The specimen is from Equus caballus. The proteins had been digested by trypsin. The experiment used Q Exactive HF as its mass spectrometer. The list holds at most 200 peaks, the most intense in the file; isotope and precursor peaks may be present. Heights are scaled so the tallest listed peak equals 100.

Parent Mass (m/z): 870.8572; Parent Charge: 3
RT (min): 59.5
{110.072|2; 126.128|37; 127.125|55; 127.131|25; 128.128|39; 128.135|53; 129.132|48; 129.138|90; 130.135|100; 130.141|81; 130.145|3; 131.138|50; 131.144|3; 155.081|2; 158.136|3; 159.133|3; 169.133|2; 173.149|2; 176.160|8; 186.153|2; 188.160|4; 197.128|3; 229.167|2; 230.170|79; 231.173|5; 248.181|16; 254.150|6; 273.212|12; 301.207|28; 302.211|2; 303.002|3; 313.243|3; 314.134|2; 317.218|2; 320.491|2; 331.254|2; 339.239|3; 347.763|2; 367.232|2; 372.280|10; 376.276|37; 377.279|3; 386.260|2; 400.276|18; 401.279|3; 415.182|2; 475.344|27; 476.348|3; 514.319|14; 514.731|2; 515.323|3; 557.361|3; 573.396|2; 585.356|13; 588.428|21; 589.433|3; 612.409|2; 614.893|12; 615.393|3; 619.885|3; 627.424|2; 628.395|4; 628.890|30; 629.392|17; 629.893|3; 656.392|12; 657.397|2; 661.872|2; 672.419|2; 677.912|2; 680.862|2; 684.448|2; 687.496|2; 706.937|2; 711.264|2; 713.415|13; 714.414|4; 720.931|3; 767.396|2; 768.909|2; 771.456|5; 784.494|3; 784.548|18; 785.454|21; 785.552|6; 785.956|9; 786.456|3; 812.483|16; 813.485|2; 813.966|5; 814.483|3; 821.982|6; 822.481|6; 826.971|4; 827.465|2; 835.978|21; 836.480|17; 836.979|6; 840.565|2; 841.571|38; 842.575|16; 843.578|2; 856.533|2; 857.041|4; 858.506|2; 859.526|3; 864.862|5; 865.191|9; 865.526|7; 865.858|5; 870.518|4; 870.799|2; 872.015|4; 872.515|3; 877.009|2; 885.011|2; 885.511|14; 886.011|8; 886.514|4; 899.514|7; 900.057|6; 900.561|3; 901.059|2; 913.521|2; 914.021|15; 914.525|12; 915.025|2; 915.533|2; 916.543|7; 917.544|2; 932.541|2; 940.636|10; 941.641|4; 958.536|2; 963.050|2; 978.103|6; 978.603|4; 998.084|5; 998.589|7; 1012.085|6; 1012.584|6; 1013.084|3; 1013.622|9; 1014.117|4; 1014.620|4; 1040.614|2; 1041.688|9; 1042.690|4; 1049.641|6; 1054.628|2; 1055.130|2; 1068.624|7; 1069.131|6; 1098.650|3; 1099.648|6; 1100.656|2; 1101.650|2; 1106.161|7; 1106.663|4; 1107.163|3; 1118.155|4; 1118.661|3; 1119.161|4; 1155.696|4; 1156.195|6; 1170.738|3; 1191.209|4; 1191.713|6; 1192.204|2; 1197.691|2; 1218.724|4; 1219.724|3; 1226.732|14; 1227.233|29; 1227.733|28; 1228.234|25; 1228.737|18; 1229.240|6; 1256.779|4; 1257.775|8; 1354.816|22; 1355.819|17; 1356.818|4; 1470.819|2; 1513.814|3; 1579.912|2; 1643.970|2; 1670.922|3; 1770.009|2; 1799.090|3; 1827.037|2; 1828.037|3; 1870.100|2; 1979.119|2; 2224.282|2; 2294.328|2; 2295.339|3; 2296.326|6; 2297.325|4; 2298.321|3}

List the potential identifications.
(tmt)-AVNAAGVSK(tmt)PSETVGPVIVK(tmt) [high, 99%]

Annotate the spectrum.
130.135 [reporter], 129.138 [reporter], 130.141 [reporter], 230.170 [cleaved tag], 127.125 [reporter], 128.135 [reporter], 131.138 [reporter], 129.132 [reporter], 128.128 [reporter], 841.571 [y6], 126.128 [reporter], 376.276 [y1], 628.890 [b9 2+], 301.207 [b1], 475.344 [y2], 127.131 [reporter], 1354.816 [y11], 785.454 [b12 2+], 588.428 [y3], 835.978 [b13 2+], 400.276 [b2], 784.548 [y5], 629.392 [b9 2+ isotope], 1355.819 [y11 isotope], 836.480 [b13 2+ isotope], 842.575 [y6 isotope], 812.483 [b7], 914.021 [b15 2+], 885.511 [b14 2+], 514.319 [b3], 713.415 [b6], 585.356 [b4], 656.392 [b5], 914.525 [b15 2+ isotope], 273.212 [a1], 372.280 [a2], 940.636 [y7], 1041.688 [y8], 785.956 [b12 2+ isotope], 865.191 [precursor-NH3 3+], 1013.622 [y16 2+], 886.011 [b14 2+ isotope], 865.526 [precursor-NH3 3+ isotope], 1106.161 [y18 2+], 1068.624 [b18 2+], 899.514 [b8], 900.057 [y13 2+], 1012.584 [b17 2+ isotope], 1069.131 [b18 2+ isotope], 1012.085 [b17 2+], 254.150 [int VGP], 1156.195 [y19 2+ isotope], 836.979 [b13 2+ 2nd isotope], 785.552 [y5 isotope], 978.103 [y15 2+], 231.173 [cleaved tag isotope], 865.858 [precursor-NH3 3+ 2nd isotope], 864.862 [precursor-H2O 3+], 1014.620 [y16 2+ 2nd isotope], 1106.663 [y18 2+ isotope], 857.041 [y12 2+ isotope], 941.641 [y7 isotope], 1042.690 [y8 isotope], 1014.117 [y16 2+ isotope], 1155.696 [y19 2+], 1119.161 [b19 2+ 2nd isotope], 1118.155 [b19 2+], 1356.818 [y11 2nd isotope], 978.603 [y15 2+ isotope], 886.514 [b14 2+ 2nd isotope], 1256.779 [b9], 826.971 [b13-H2O 2+], 714.414 [b6 isotope], 628.395 [a5], 557.361 [a4], 476.348 [y2 isotope], 377.279 [y1 isotope], 900.561 [y13 2+ isotope], 784.494 [a7], 1107.163 [y18 2+ 2nd isotope], 619.885 [b9-H2O 2+], 515.323 [b3 isotope], 401.279 [b2 isotope], 720.931 [b11 2+], 1799.090 [y13], 1828.037 [b15 isotope], 130.145 [reporter], 197.128 [int PV], 131.144 [reporter], 589.433 [y3 isotope], 786.456 [b12 2+ 2nd isotope], 1170.738 [y9], 1118.661 [b19 2+ isotope], 1013.084 [b17 2+ 2nd isotope], 629.893 [b9 2+ 2nd isotope], 687.496 [y4], 1770.009 [b14], 155.081 [int GP], 915.025 [b15 2+ 2nd isotope], 856.533 [y12 2+], 813.485 [b7 isotope], 314.134 [int PSE], 169.133 [int PV-CO], 843.578 [y6 2nd isotope], 1827.037 [b15], 677.912 [y11 2+], 415.182 [int PSET], 915.533 [b15 2+ 3rd isotope], 657.397 [b5 isotope], 901.059 [y13 2+ 2nd isotope], 827.465 [b13-H2O 2+ isotope], 302.211 [b1 isotope], 367.232 [int GPVI]